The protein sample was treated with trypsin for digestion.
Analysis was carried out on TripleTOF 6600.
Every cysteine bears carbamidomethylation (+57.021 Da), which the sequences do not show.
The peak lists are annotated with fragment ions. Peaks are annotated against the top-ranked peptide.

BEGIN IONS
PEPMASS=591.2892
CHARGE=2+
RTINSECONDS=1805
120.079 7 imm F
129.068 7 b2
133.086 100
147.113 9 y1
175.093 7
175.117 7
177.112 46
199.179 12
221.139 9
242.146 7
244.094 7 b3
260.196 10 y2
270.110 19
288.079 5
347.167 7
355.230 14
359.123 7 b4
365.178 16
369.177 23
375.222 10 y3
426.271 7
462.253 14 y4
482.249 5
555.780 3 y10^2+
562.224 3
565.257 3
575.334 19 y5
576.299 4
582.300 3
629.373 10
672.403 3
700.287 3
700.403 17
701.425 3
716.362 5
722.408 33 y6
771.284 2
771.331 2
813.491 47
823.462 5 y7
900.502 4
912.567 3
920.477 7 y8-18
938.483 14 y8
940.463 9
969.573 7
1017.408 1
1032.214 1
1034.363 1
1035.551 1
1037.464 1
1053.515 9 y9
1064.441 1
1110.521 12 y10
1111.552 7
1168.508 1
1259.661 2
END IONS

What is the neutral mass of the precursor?
1180.564 Da, found by subtracting 1.00728 from the m/z and multiplying the difference by 2.

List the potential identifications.
AGDDTFLSDLK - confident